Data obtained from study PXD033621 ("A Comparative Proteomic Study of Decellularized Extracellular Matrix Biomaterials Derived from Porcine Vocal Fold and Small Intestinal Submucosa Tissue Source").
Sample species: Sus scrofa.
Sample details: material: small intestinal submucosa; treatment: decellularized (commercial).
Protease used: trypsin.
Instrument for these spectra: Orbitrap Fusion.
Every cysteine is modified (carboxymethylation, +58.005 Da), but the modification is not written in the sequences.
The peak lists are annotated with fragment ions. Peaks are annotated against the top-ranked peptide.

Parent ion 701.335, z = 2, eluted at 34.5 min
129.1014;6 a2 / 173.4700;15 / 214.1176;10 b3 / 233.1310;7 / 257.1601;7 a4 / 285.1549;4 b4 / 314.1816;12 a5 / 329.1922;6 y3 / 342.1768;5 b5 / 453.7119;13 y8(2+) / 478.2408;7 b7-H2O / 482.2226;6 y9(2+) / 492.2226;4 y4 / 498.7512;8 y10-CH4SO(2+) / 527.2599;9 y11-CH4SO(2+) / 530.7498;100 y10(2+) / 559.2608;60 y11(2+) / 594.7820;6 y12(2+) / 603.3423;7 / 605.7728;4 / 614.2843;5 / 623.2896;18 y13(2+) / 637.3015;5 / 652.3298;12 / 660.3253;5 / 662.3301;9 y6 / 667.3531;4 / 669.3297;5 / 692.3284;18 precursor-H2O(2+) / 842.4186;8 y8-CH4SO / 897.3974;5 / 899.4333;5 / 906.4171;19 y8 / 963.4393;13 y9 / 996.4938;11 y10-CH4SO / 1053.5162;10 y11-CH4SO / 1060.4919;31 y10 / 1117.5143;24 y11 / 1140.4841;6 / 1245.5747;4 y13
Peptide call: GVGAGPGPM[+15.9949]GLM[+31.9898]GPR
Match probability: 65%
Next best: GVGAGPGP[+15.9949]MGLM[+31.9898]GPR - 25%
The peaks do not settle the modification site.
Organism: Sus scrofa